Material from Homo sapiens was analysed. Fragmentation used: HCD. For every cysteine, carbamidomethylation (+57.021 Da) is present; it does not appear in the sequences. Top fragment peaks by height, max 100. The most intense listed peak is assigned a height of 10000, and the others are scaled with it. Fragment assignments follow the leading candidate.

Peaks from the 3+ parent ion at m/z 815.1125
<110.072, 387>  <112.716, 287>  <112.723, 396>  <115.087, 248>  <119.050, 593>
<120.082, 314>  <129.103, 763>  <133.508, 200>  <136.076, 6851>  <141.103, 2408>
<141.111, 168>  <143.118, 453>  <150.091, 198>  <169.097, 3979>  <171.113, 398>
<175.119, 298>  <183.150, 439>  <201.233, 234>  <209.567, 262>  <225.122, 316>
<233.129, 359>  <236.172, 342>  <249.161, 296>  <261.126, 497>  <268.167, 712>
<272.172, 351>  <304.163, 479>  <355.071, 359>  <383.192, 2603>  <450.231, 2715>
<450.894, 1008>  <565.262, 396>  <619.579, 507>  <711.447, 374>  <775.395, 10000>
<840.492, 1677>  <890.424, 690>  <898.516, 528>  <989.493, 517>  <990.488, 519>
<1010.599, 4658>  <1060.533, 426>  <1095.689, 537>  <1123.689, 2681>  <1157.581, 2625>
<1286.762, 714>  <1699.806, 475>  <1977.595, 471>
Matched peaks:
- y1 +R, 175.119
- y4 +STS, 450.231
- y5 +D, 565.262
- y7 +PL, 775.395
- y8 +D, 890.424
- y9 +V, 989.493
- y10 +A, 1060.533
- y11 +P, 1157.581
- b7, 711.447
- b8 +E, 840.492
- b10 +LG, 1010.599
- b11 +I, 1123.689
- b12 +Y, 1286.762
- a11, 1095.689
- int. PA-28, 141.103
- int. LG-28, 143.118
- int. PA, 169.097
- int. LG, 171.113
- int. YP-28, 233.129
- int. YP, 261.126
- int. PAV, 268.167
- int. PAVD, 383.192
- imm Y, 136.076
- y9+i, 990.488
Likeliest peptide: VLSRAIAELGIYPAVDPLDSTSR (prob. 99%)
PTMs: none | Calculated mass: 2442.3118 Da | Precursor mass error: +1.6 ppm | Bond coverage: 12 of 22 | Taxon: Homo sapiens | Observed mass: 2442.316 Da